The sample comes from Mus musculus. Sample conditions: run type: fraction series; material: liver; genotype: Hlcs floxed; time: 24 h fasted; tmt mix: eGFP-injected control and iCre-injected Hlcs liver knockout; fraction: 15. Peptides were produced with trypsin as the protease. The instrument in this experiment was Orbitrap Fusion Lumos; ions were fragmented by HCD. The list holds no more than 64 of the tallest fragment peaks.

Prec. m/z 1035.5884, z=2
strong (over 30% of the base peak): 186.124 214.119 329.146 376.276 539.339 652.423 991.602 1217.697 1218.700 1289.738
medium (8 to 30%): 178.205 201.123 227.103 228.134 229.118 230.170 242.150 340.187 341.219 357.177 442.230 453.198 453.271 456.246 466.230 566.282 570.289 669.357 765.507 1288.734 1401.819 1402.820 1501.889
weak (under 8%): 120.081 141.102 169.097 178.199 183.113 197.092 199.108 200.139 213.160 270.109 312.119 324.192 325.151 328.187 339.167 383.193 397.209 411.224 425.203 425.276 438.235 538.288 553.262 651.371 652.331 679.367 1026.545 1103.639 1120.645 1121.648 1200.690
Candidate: NVDLQVLAPEPELLYK[TMT6plex]
How sure: 99%
Not ruled out: none found
Mods: a TMT 6/10/11-plex tag on K16
Chemical formula: C93[13C]4H157N20[15N]O28
Precursor mass error: +0.5 ppm
Intensity explained: 89%
Protein's organism: Mus musculus
Precursor neutral mass: 2069.162 Da
Order taken from the database: N1-V2, P11-E12
Peaks accounted for: [(1218.700, "y(8)+i"), (991.602, "y(6)"), (1217.697, "y(8)"), (539.339, "y(2)"), (329.146, "b(3)"), (376.276, "y(1)"), (214.119, "b(2)"), (652.423, "y(3)"), (1289.738, "y(9)+i"), (186.124, "a(2)"), (227.103, "int(PE)"), (765.507, "y(4)"), (230.170, "whole tag"), (357.177, "int(DLQ)"), (340.187, "int(PEL)"), (1288.734, "y(9)"), (442.230, "b(4)"), (456.246, "int(VDLQ)"), (229.118, "int(DL)"), (242.150, "int(LQ)"), (570.289, "b(5)"), (201.123, "int(DL-CO)"), (669.357, "b(6)"), (228.134, "int(QV)"), (453.198, "int(PEPE)"), (566.282, "int(PEPEL)"), (1401.819, "y(10)"), (341.219, "int(LQV)"), (453.271, "int(PELL)"), (312.119, "b(3)-NH3"), (1121.648, "y(7)+i"), (679.367, "int(PEPELL)"), (199.108, "int(PE-CO)"), (425.203, "b(4)-NH3"), (1120.645, "y(7)"), (411.224, "int(LAPE)"), (197.092, "b(2)-NH3"), (553.262, "b(5)-NH3"), (169.097, "int(AP)"), (200.139, "int(QV-CO)"), (652.331, "b(6)-NH3"), (141.102, "int(AP-CO)"), (328.187, "int(VDL)"), (213.160, "int(VL)")]